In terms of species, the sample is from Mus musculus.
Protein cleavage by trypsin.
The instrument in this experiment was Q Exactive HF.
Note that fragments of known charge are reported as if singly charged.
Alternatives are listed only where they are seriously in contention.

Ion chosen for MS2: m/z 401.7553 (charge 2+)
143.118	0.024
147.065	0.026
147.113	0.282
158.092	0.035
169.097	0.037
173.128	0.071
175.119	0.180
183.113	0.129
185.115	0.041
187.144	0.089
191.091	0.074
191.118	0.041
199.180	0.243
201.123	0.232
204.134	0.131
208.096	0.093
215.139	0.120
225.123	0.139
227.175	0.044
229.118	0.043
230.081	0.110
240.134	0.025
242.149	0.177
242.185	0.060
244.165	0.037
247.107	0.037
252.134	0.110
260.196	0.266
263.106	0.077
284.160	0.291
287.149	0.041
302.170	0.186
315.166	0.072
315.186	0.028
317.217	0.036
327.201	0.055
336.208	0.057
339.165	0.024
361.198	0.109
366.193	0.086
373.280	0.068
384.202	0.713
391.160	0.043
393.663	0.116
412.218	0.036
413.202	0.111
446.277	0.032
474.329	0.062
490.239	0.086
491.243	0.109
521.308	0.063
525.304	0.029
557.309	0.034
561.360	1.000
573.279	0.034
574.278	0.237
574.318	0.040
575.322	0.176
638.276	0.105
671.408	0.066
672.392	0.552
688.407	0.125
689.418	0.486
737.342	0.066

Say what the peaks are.
* 147.113 = y1
* 225.123 = b2-NH3
* 242.149 = b2
* 242.185 = y2-H2O
* 260.196 = y2
* 284.160 = internal STL-H2O
* 302.170 = internal STL
* 336.208 = y6-H2O^2
* 373.280 = y3
* 412.218 = b4-H2O
* 413.202 = b4-NH3
* 474.329 = y4
* 525.304 = b5-H2O
* 561.360 = y5
* 671.408 = y6-H2O
* 672.392 = y6-NH3
* 689.418 = y6

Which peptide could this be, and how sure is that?
LQSTLLK [highly likely]; IQSTLLK [less likely]
These differ only by I and L, which have the same mass.

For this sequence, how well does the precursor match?
theoretical_mz=401.7553; error=+0.1 ppm.